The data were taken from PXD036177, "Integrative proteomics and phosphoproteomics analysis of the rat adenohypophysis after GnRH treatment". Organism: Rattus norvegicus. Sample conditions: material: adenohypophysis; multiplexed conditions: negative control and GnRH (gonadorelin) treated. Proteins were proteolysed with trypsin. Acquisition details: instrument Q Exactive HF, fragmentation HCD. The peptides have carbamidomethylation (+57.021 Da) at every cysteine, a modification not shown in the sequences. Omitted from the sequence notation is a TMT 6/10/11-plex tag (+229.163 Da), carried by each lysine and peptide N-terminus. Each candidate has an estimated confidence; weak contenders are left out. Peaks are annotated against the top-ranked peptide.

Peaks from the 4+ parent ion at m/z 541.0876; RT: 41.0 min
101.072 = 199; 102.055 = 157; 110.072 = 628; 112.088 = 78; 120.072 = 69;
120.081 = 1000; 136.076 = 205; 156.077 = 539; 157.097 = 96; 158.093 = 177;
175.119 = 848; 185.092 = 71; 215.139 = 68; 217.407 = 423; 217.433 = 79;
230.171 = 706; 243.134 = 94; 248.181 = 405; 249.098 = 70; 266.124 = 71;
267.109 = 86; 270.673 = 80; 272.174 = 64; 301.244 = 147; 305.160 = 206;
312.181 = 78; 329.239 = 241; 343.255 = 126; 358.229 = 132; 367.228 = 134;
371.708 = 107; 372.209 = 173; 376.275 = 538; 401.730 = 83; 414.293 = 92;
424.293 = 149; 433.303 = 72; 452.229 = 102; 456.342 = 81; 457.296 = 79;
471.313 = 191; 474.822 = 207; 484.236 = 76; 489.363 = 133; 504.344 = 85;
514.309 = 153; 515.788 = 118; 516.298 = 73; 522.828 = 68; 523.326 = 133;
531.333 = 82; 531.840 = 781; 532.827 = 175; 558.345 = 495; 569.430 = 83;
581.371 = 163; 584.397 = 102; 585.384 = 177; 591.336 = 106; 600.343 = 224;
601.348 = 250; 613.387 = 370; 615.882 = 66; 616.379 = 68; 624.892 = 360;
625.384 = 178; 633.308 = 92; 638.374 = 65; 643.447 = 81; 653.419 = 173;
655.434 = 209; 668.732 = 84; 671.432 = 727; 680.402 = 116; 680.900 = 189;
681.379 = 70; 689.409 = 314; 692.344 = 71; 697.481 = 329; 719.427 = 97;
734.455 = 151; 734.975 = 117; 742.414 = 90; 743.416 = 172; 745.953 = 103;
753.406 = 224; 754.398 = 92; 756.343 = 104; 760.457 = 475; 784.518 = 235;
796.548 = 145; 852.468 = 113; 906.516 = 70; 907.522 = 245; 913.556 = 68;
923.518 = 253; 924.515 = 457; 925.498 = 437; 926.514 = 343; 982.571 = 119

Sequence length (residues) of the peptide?
Residues: 13.

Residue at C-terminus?
Lysine [K].

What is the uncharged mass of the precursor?
That works out to 2160.321 Da: (m/z − 1.00728) × 4.

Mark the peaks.
y1 +K 376.28
y3²⁺ +NK 424.29
y4²⁺ +T 474.82
y5²⁺ +N 531.84
y6²⁺ +V 581.37
y7²⁺ +S 624.89
y8²⁺ +E 689.41
y9²⁺ +L 745.95
b1 +Q 358.23
b2 +I 471.31
b3 +S 558.35
b4 +I 671.43
b5 +L 784.52
b6 +E 913.56
y5-H2O²⁺ 522.83
y5-NH3²⁺ 523.33
y7-H2O²⁺ 615.88
y7-NH3²⁺ 616.38
y8-H2O²⁺ 680.40
y8-NH3²⁺ 680.90
b4-H2O 653.42
b7-H2O 982.57
imm Q 101.07
imm E 102.06
whole tag 230.17

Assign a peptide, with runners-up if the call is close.
QISILESVNTNKK
Reliability: confident
Probable second peptide in the scan: VQGVFFR (2+, m/z 541.32): y1 175.12, b2 457.30, b4 613.39, y6 753.41, b5 760.46, b6 907.52